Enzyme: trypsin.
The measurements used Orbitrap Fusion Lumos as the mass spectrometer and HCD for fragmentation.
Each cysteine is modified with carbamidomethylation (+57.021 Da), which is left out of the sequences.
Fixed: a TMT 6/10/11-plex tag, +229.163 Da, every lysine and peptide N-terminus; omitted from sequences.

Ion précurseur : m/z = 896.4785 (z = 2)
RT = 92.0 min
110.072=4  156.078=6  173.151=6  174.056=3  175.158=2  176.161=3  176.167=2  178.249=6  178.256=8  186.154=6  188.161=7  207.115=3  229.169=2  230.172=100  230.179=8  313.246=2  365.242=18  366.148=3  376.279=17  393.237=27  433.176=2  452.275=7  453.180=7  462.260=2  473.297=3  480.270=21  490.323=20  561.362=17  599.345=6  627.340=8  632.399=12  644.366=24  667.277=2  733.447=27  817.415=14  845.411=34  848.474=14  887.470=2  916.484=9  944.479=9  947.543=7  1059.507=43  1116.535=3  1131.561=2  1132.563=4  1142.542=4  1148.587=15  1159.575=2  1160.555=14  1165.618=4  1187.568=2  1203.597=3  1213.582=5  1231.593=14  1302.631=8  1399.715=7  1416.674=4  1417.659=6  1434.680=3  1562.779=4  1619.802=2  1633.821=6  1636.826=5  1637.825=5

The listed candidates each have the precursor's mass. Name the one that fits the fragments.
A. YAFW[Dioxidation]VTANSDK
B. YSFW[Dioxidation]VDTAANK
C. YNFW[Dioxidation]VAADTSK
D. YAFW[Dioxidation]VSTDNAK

Select B (YSFW[Dioxidation]VDTAANK).

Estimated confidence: fairly confident, 90%
Identified fragments: y1 +K (376.28); y2 +N (490.32); y3 +A (561.36); y4 +A (632.40); y5 +T (733.45); y6 +D (848.47); y7 +V (947.54); y8 +W[Dioxidation] (1165.62); y10 +SF (1399.72); b1 +Y (393.24); b2 +S (480.27); b3 +F (627.34); b4 +W[Dioxidation] (845.41); b5 +V (944.48); b6 +D (1059.51); b7 +T (1160.56); b8 +A (1231.59); b9 +A (1302.63); b10 +N (1416.67); y2-NH3 (473.30); y8-NH3 (1148.59); b2-H2O (462.26); b7-H2O (1142.54); b8-H2O (1213.58); a1 (365.24); a2 (452.28); a3 (599.35); a4 (817.42); a5 (916.48); a7 (1132.56); a8 (1203.60); parent-H2O^2 (887.47); int. FW[Dioxidation] (366.15); int. W[Dioxidation]VD (433.18); int. SFW[Dioxidation] (453.18); intact tag (230.17)